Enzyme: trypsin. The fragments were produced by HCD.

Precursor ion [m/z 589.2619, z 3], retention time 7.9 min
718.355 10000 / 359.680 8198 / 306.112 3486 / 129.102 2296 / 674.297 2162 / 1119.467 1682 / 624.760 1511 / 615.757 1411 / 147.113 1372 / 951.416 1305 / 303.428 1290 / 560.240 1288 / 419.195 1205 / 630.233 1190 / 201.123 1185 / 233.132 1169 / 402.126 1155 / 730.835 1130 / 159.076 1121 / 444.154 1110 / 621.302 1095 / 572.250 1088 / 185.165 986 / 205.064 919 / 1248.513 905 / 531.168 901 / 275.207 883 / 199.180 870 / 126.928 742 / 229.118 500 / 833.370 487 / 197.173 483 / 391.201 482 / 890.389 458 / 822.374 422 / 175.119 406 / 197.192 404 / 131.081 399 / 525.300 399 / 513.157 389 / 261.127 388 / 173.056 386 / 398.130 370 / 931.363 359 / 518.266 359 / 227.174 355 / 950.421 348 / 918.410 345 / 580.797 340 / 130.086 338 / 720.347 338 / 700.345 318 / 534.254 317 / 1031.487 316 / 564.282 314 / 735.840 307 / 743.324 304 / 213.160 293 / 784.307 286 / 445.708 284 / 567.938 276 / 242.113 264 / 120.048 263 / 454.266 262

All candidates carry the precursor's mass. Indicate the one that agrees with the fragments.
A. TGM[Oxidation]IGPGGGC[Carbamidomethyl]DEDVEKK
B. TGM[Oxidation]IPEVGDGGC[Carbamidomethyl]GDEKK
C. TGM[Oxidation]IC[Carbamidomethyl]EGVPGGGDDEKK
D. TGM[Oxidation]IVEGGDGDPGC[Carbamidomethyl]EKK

D (TGM[Oxidation]IVEGGDGDPGC[Carbamidomethyl]EKK).

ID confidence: very high, 99%
Assignments: 718.355 = y6 | 359.680 = y6++ | 306.112 = b3 | 129.102 = y1-H2O | 674.297 = y13++ | 1119.467 = y11 | 624.760 = y12++ | 615.757 = y12-H2O++ | 147.113 = y1 | 560.240 = y11++ | 419.195 = b4 | 201.123 = internal VE-CO | 233.132 = internal M[Oxidation]I-CO | 730.835 = y14++ | 159.076 = b2 | 444.154 = internal PGC[Carbamidomethyl]E | 621.302 = y5 | 572.250 = internal PGC[Carbamidomethyl]EK | 185.165 = internal IV-CO | 205.064 = internal GM[Oxidation] | 1248.513 = y12 | 275.207 = y2 | 229.118 = internal VE | 391.201 = a4 | 131.081 = a2 | 261.127 = internal M[Oxidation]I | 173.056 = internal GD | 518.266 = b5 | 130.086 = y1-NH3 | 700.345 = y6-H2O | 564.282 = y4 | 213.160 = internal IV | 445.708 = y8++ | 242.113 = b3-CH4SO | 454.266 = b5-CH4SO